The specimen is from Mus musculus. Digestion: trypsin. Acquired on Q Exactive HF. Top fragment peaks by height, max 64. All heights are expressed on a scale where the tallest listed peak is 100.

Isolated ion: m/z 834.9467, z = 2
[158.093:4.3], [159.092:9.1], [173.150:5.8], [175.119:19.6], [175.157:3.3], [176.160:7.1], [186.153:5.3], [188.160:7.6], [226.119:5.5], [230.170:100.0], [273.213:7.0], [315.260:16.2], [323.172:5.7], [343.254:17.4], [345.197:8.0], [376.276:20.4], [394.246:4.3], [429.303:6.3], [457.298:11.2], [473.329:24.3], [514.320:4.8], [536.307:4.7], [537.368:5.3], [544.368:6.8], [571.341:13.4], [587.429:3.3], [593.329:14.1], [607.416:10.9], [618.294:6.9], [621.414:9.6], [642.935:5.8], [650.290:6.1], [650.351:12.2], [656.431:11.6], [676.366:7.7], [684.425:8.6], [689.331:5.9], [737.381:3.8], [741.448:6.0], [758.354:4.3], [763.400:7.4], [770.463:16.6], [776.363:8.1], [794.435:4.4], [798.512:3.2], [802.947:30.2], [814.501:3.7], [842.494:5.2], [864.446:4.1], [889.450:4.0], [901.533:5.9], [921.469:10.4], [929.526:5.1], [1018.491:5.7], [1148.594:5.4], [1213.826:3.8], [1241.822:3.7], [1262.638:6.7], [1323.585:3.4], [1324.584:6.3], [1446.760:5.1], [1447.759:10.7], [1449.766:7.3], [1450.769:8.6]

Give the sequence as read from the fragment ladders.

The neutral mass calculated from the precursor m/z 834.9467 and charge 2+ is 1667.879 Da.

In the y series, reading runs from the C-terminus and begins at water plus a proton (19.018):
y1 376.276: +357.258 = K(+229.16)
y2 536.307: +160.031 = C(+57.02)
y3 593.329: +57.022 = G
From the last y ion to the intact peptide (MH+): 1075.56 = a stretch that the mass alone does not identify

The b-ion series, read from the N-terminus, with a start of 1.007 (one proton):
b1 343.254: +342.247 = L/I with the terminal +229.16
b2 457.298: +114.044 = N
b3 514.320: +57.022 = G
b4 571.341: +57.021 = G
b5 684.425: +113.084 = L/I
b6 741.448: +57.023 = G
b7 842.494: +101.046 = T
b8 929.526: +87.032 = S

The complement of y 593.329 lies 147.04 from b 929.526: M(+15.99)

The matched peptide reads (tmt)-LNGGLGTSM(ox)GC(cam)K(tmt) and has a calculated mass of 1667.874 Da. The steps do not tell L from I, so the letters chosen there are not shown by the ladders.

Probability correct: 99%
Fragment matches: 230.170 -> intact tag; 315.260 -> a1; 343.254 -> b1; 376.276 -> y1; 429.303 -> a2; 457.298 -> b2; 514.320 -> b3; 536.307 -> y2; 571.341 -> b4; 593.329 -> y3; 656.431 -> a5; 676.366 -> y4-CH4SO; 684.425 -> b5; 741.448 -> b6; 763.400 -> y5-CH4SO; 802.947 -> prec-CH4SO^2; 814.501 -> a7; 842.494 -> b7; 864.446 -> y6-CH4SO; 901.533 -> a8; 921.469 -> y7-CH4SO; 929.526 -> b8; 1148.594 -> y10-CH4SO; 1262.638 -> y11-CH4SO
Probably mixed in: (tmt)-DGSEASLEWSSDR (2+, m/z 834.39): 175.119 -> y1; 618.294 -> b4; 650.290 -> y5; 689.331 -> b5; 776.363 -> b6; 889.450 -> b7; 1018.491 -> b8; 1323.585 -> y12